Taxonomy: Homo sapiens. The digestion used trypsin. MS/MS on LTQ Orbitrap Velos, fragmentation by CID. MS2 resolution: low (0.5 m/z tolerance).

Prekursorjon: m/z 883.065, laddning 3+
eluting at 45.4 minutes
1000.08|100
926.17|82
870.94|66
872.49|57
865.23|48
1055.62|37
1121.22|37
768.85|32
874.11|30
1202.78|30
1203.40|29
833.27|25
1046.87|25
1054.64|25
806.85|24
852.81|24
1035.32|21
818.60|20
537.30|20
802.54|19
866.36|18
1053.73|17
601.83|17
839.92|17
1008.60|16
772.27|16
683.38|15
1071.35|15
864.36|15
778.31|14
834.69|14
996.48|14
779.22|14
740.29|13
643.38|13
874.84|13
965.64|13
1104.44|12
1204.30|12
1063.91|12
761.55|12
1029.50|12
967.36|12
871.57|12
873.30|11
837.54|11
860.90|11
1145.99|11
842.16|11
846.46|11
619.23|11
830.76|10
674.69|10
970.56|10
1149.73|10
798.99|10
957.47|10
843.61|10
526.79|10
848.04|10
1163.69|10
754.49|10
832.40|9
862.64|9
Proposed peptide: EIYDQFGEEGLKGGAGGTDGQ[Deamidated]GGTFR (prob. 0.75)
Matched peaks: 537.30 y5; 740.29 y16++; 768.85 y17++; 778.31 b6-H2O; 926.17 y20++; 996.48 y10; 1000.08 y21++; 1063.91 y22++; 1121.22 y23++; 1163.69 b24++